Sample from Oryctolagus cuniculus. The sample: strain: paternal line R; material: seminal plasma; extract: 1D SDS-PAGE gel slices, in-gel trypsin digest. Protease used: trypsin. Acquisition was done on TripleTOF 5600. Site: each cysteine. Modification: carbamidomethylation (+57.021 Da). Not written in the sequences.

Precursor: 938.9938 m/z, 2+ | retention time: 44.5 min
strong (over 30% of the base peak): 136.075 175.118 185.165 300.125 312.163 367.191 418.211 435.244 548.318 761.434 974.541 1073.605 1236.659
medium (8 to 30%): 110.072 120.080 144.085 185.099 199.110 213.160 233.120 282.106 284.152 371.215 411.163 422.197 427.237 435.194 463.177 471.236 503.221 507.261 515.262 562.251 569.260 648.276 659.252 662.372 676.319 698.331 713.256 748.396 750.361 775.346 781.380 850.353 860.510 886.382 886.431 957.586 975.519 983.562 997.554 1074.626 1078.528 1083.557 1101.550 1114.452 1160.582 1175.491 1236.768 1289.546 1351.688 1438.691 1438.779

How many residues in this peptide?
It contains 16 residues.

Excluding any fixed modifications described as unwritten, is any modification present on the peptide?
No.

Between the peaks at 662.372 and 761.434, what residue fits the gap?
A difference of 99.062 is observed; it matches valine (V), residue mass 99.068.

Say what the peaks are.
- 974.541: y8
- 1073.605: y9
- 761.434: y6
- 418.211: y3-NH3
- 435.244: y3
- 548.318: y4
- 1236.659: y10
- 185.165: a2
- 175.118: y1
- 136.075: imm. Y
- 562.251: int(PSDYV)
- 860.510: y7
- 662.372: y5
- 213.160: b2
- 1351.688: y11

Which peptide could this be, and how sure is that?
VIEPSDYVNVVNLPYR (secure)

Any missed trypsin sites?
No site was missed.

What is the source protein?
Serine protease 58 (PRSS58, A0A5F9CUV0), residues 110 to 125.

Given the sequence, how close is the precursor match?
Since the calculated m/z is 938.9938, the error works out to 0.0 ppm.

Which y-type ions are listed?
y1, y3, y4, y5, y6, y7, y8, y9, y10 and y11.